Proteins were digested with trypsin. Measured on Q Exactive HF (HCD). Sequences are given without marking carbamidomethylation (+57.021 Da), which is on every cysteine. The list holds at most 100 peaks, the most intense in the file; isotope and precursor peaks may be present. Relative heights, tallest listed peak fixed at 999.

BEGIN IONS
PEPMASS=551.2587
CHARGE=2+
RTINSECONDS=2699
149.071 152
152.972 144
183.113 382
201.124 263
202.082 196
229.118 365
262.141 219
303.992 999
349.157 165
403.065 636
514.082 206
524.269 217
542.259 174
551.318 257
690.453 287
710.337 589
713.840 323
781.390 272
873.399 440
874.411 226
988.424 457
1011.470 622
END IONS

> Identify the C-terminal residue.
Lysine, symbol K.

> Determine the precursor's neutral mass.
1100.503 Da, found by subtracting 1.00728 from the m/z and multiplying the difference by 2.

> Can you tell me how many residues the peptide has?
Length: 9 residues.

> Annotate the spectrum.
y2: 262.141
y4: 524.269
y6: 710.337
y7: 873.399
y8: 988.424
b2: 229.118
a2: 201.124
prec-H2O^2: 542.259

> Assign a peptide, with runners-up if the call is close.
LDYGEYVDK
Posterior probability: 99%

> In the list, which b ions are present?
b2.

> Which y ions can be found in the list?
y2, y4, y6, y7 and y8.

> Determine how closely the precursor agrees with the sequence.
m/z calculated: 551.2586. Resulting error: +0.2 ppm.